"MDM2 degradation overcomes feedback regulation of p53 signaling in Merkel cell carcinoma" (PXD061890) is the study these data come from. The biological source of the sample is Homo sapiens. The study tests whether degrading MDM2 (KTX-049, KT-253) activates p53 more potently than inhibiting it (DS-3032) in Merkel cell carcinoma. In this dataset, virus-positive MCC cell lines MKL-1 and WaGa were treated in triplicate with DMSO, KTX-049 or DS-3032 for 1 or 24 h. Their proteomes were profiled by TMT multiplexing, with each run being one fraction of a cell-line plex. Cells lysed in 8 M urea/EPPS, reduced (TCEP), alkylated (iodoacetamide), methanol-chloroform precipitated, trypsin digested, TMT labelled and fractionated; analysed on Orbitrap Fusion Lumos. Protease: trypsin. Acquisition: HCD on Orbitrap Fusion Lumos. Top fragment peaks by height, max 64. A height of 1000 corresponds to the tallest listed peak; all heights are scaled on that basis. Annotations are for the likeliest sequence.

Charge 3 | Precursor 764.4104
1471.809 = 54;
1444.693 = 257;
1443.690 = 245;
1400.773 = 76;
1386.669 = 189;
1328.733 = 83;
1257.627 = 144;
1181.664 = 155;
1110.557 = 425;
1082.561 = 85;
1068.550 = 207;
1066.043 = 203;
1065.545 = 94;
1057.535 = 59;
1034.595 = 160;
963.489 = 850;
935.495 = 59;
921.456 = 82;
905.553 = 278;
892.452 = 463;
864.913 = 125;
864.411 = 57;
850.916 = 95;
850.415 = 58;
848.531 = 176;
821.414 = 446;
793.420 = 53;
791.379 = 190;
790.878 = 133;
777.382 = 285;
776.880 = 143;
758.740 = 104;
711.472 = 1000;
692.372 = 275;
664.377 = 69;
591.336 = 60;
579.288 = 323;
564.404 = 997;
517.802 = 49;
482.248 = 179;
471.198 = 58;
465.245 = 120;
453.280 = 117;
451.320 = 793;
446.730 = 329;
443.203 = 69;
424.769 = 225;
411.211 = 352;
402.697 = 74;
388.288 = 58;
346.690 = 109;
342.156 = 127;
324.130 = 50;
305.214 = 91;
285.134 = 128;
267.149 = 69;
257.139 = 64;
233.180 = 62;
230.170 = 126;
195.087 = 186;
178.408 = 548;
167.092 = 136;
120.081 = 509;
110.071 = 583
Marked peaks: H immonium 110.071, F immonium 120.081, int(GH-CO) 167.092, int(GH) 195.087, int(HF-CO) 257.139, int(HF) 285.134, tag ion 305.214, int(EGH) 324.130, int(GHF) 342.156, y4^2 424.769, y1 451.320, y5^2 453.280, b1 465.245, int(FEGH) 471.198, y6^2 517.802, y2 564.404, b2 579.288, y7^2 591.336, a3 664.377, b3 692.372, y3 711.472, precursor-NH3^3 758.740, b11^2 790.878, b11^2 M+1 791.379, a4 793.420, b4 821.414, y4 848.531, b12^2 864.411, b5 892.452, y5 905.553, a6 935.495, b6 963.489, y6 1034.595, a7 1082.561, b7 1110.557, y7 1181.664, b8 1257.627, y8 1328.733, b9 1386.669, b10 1443.690, b10 M+1 1444.693
Top hit: (tmtpro)-C(cam)NLEAAFFEGHFLK(tmtpro)
Match confidence: 0.99
Mods: a TMTpro tag on the N-terminus, carbamidomethylation on C1 and a TMTpro tag on K14
Formula: C94[13C]14H161N21[15N]4O27S
Share of listed intensity explained: 75%
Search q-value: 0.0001
From protein: FHF complex subunit HOOK interacting protein 2A (FHIP2A, Q5W0V3)
Protein's organism: Homo sapiens
Observed mass: 2290.209 Da
Order taken from the database: none